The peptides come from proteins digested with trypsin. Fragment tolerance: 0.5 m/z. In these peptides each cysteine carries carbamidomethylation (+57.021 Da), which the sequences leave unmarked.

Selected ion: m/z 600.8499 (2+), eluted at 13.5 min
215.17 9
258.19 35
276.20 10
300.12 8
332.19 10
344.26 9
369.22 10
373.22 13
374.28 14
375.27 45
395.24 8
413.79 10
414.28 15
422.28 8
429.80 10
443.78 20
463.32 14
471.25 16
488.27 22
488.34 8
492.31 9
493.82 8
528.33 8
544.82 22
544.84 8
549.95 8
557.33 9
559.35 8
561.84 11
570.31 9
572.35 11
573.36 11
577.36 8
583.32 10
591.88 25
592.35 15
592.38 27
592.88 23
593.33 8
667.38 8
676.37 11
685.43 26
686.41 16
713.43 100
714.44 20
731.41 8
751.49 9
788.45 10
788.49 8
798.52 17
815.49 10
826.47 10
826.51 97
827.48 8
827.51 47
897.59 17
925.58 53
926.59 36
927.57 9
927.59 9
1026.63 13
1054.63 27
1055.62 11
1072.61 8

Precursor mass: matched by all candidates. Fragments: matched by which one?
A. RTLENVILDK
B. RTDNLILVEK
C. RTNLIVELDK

Option B. Matching the b and y ions to the spectrum gives 7 for A, 12 for B and 6 for C.

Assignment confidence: almost certain
Peak identities: 276.20 is y2 | 375.27 is y3 | 488.27 is y4 | 258.19 is b2 | 373.22 is b3 | 713.43 is b6 | 826.51 is b7 | 925.58 is b8 | 1054.63 is b9 | 583.32 is b5-NH3 | 572.35 is a5 | 685.43 is a6 | 798.52 is a7 | 897.59 is a8 | 463.32 is b8(2+) or y8-H2O(2+) | 1026.63 is y9-H2O or a9 | 591.88 is precursor-H2O(2+) | 827.48 is b7 13C | 926.59 is b8 13C | 1055.62 is b9 13C